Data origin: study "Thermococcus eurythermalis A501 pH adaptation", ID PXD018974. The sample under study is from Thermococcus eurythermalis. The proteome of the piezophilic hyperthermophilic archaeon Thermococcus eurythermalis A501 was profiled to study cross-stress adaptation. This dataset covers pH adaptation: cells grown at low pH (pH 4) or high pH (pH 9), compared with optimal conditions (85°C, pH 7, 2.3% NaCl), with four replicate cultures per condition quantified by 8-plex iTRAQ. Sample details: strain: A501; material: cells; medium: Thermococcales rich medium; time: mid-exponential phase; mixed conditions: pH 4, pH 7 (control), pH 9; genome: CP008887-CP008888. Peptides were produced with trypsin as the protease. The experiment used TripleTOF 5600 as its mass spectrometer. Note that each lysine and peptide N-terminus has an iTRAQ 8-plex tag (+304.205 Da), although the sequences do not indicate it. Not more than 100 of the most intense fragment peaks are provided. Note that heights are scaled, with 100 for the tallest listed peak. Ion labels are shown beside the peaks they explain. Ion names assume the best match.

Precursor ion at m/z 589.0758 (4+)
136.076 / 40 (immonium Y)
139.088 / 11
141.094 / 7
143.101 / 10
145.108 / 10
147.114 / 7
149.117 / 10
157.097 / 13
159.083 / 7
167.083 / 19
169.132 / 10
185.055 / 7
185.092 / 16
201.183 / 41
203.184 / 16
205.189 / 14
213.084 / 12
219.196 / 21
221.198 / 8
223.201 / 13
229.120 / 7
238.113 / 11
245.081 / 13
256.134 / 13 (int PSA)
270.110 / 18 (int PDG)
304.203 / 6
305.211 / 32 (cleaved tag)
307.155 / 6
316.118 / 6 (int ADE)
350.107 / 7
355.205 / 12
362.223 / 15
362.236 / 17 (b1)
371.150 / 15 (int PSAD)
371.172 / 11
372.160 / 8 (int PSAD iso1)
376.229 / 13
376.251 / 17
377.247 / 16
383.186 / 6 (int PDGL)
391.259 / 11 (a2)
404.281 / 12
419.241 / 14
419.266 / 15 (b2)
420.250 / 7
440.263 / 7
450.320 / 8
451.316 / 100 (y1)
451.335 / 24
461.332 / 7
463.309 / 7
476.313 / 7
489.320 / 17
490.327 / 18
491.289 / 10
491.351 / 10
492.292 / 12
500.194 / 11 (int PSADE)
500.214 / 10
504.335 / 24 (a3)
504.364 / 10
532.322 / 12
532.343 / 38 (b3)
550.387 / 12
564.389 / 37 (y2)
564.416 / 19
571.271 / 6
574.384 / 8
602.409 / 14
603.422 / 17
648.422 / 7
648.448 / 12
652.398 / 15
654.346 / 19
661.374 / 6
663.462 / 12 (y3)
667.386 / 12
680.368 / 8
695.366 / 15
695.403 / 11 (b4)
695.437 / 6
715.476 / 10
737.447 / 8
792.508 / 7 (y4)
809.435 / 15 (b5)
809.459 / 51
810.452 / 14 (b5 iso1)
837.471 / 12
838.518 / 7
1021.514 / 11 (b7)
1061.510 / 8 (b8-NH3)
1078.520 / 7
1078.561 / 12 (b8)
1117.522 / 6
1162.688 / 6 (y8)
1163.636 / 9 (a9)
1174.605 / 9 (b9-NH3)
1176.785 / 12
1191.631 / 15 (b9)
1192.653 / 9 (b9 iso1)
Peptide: GGIYNPDGLPSADEVLK (prob. 99%)
PTMs: only the fixed ones; Molecular formula: C91[13C]14H169N25[15N]2O33; Mass error: -1.9 ppm; Intensity explained: 38%; From protein: Glutamate dehydrogenase (TEU_05665, A0A097QTR2); Location: 248-264; Organism: Thermococcus eurythermalis; Neutral mass: 2352.274 Da